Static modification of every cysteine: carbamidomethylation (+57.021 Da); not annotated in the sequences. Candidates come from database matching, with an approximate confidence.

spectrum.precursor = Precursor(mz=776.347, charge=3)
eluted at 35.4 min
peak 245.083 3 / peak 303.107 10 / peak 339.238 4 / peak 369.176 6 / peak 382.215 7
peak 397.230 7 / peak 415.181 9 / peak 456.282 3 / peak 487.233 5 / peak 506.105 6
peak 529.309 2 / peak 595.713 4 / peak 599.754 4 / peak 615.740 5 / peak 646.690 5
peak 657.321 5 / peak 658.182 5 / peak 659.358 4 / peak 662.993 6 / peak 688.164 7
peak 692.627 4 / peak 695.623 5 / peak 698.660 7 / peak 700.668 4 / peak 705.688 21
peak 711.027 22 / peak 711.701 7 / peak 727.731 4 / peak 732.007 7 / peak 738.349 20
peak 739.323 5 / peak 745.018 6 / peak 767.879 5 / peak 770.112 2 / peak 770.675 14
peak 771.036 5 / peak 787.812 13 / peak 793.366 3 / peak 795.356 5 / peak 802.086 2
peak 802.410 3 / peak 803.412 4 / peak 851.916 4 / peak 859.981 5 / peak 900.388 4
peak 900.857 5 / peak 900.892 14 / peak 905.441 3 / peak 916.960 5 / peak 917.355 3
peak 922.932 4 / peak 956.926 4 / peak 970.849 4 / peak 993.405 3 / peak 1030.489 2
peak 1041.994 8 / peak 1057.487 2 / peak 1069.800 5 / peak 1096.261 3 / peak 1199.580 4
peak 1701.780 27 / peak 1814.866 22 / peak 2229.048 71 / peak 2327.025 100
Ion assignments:
y4	529.309
y8^2	487.233
y9 +G	1030.489
y13^2	787.812
y15^2 +PK	900.388
y16^2 +L	956.926
y18^2 +GL	1041.994
b4	415.181
y15-H3PO4	1701.780
y16-H3PO4	1814.866
b11-H3PO4	1199.580
parent-NH3^3	770.675
parent	2327.025
LPK internal	339.238
Call: EDGLLPKPLS[Phospho]S[Phospho]GGEEEEKPR [good, 90%]
Mods: phosphorylation on S10 and phosphorylation on S11; Molecular formula: C92H153N25O41P2; Intensity explained: 38%; Bonds covered: 7 of 19; Protein: Cell cycle and apoptosis regulator protein 2 (CCAR2, Q8N163); Protein positions: 617-636

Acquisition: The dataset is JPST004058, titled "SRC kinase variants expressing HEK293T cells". The origin of the sample is Homo sapiens. The sample: strain: HEK293T; material: cell lysate; extract: TiO2 phosphopeptide enrichment. enzyme=trypsin.